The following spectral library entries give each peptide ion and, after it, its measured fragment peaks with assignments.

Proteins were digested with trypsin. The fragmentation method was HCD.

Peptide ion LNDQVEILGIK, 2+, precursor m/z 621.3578
mass=129.102;height=28 = y1-H2O+
mass=130.085;height=18 = y1-NH3+
mass=136.076;height=14
mass=147.113;height=23 = y1+
mass=213.373;height=15
mass=216.098;height=82
mass=228.133;height=17 = b2+
mass=246.156;height=24
mass=317.214;height=28 = y3+
mass=329.183;height=34
mass=331.896;height=15
mass=343.161;height=25 = b3+
mass=430.301;height=25 = y4+
mass=512.314;height=13
mass=543.390;height=20 = y5+
mass=672.427;height=52 = y6+
mass=771.495;height=29 = y7+
mass=799.427;height=100
mass=800.442;height=33
mass=801.433;height=13
mass=1014.589;height=31 = y9+
mass=1015.566;height=18
mass=1237.414;height=16
mass=1270.862;height=14
Probability: 0.99

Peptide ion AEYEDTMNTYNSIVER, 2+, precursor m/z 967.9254
mass=166.242;height=20
mass=173.092;height=56 = a2+
mass=175.119;height=42 = y1+
mass=201.087;height=68 = b2+
mass=265.119;height=24 = int(TY)
mass=293.114;height=40 = int(EY)
mass=364.150;height=33 = b3+
mass=403.229;height=27 = y3+
mass=493.196;height=19 = b4+
mass=603.360;height=18
mass=689.901;height=18
mass=717.386;height=49 = y6+
mass=745.394;height=20
mass=880.454;height=51 = y7+
mass=981.495;height=37 = y8+
mass=1078.525;height=41 = y9-NH3+
mass=1095.548;height=100 = y9+
mass=1197.399;height=25
mass=1226.575;height=40 = y10+
mass=1227.594;height=29
mass=1289.221;height=21
mass=1327.634;height=42 = y11+
mass=1442.662;height=64 = y12+
mass=1571.688;height=32 = y13+
mass=1660.579;height=21
Probability: 0.99

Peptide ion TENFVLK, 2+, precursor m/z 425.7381
mass=91.318;height=2
mass=101.071;height=4
mass=102.055;height=3 = immonium E
mass=110.071;height=100
mass=110.081;height=4
mass=118.557;height=2
mass=120.081;height=9 = immonium F
mass=129.102;height=18 = y1-H2O+
mass=130.086;height=5 = y1-NH3+
mass=136.076;height=4
mass=138.067;height=6
mass=140.070;height=6
mass=147.112;height=16 = y1+
mass=155.070;height=12
mass=168.066;height=5
mass=175.119;height=21
mass=178.134;height=7
mass=185.092;height=3
mass=186.124;height=5
mass=203.103;height=20 = a2+
mass=206.128;height=3
mass=214.118;height=3
mass=223.155;height=46
mass=228.132;height=2
mass=231.098;height=7 = b2+
mass=234.124;height=3
mass=242.151;height=5
mass=251.150;height=29
mass=260.198;height=11 = y2+
mass=262.119;height=7
mass=271.179;height=3
mass=313.190;height=3
mass=342.214;height=3
mass=344.171;height=3
mass=361.190;height=10
mass=472.322;height=10
mass=506.335;height=2 = y4+
mass=563.331;height=3
mass=582.371;height=7
mass=583.358;height=10
mass=600.382;height=46
mass=620.378;height=8 = y5+
mass=621.369;height=3
mass=626.378;height=2
mass=713.464;height=43
mass=749.417;height=5 = y6+
Probability: 0.99

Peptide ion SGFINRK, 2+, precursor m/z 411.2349
mass=110.071;height=11
mass=117.066;height=6 = a2+
mass=120.080;height=45 = immonium F
mass=129.102;height=17 = y1-H2O+
mass=143.990;height=6
mass=144.755;height=5
mass=145.061;height=9 = b2+
mass=147.113;height=7 = y1+
mass=161.002;height=85
mass=162.998;height=59
mass=221.006;height=9
mass=223.001;height=100
mass=232.004;height=8
mass=233.163;height=7
mass=239.792;height=7
mass=239.992;height=24
mass=258.003;height=7
mass=272.937;height=9
mass=289.161;height=6
mass=316.989;height=57
mass=367.715;height=8 = y6++
mass=417.256;height=15 = y3+
mass=450.375;height=6
mass=530.341;height=23 = y4+
mass=734.430;height=6 = y6+
Probability: 0.98

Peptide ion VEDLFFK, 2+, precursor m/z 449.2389
mass=101.060;height=12
mass=110.072;height=16
mass=120.081;height=46 = immonium F
mass=129.102;height=52 = y1-H2O+
mass=130.086;height=31 = y1-NH3+
mass=136.075;height=83
mass=147.113;height=56 = y1+
mass=201.124;height=50 = a2+
mass=215.104;height=14
mass=229.117;height=15 = b2+
mass=233.093;height=27
mass=235.108;height=26
mass=250.118;height=100
mass=260.197;height=36
mass=261.161;height=16
mass=287.139;height=26
mass=294.181;height=36 = y2+
mass=311.050;height=14
mass=329.149;height=20
mass=344.196;height=20
mass=356.975;height=30
mass=361.244;height=33
mass=362.207;height=28
mass=393.087;height=27
mass=396.174;height=21
mass=432.726;height=17
mass=441.253;height=19 = y3+
mass=508.311;height=79
mass=554.329;height=17 = y4+
mass=621.396;height=65
mass=636.340;height=23
mass=669.363;height=14 = y5+
mass=798.402;height=27 = y6+
Probability: 0.99